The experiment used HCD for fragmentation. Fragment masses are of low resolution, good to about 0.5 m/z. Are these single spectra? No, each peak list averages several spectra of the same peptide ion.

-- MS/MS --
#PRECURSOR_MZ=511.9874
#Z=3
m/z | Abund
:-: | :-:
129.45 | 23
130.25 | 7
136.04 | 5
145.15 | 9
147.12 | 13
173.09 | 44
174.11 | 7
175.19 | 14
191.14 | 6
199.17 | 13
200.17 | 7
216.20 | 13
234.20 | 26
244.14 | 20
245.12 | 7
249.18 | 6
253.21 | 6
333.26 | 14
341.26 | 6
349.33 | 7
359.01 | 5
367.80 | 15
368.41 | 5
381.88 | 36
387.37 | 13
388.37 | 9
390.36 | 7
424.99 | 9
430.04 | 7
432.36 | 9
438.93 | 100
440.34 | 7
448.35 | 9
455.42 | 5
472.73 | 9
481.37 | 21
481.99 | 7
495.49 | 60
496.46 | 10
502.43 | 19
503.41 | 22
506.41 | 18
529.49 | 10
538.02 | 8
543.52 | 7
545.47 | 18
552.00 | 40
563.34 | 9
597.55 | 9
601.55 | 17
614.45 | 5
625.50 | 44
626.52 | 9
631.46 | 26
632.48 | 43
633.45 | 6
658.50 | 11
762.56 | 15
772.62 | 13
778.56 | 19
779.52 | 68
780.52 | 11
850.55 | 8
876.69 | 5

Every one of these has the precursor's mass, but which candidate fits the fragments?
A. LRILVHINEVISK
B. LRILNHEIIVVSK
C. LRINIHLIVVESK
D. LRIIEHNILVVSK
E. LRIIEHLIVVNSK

D = LRIIEHNILVVSK.

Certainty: confident
Peak assignments:
438.93 → b7++
495.49 → b8++
625.50 → b5
552.00 → b9++
381.88 → b6++
234.20 → y2
506.41 → precursor-H2O+++
545.47 → y5
601.55 → b10++
762.56 → b6
333.26 → y3
216.20 → y2-H2O
772.62 → y7
147.12 → y1
658.50 → y6
432.36 → y4
626.52 → b5 iso1
253.21 → b2-NH3
876.69 → b7
455.42 → y8++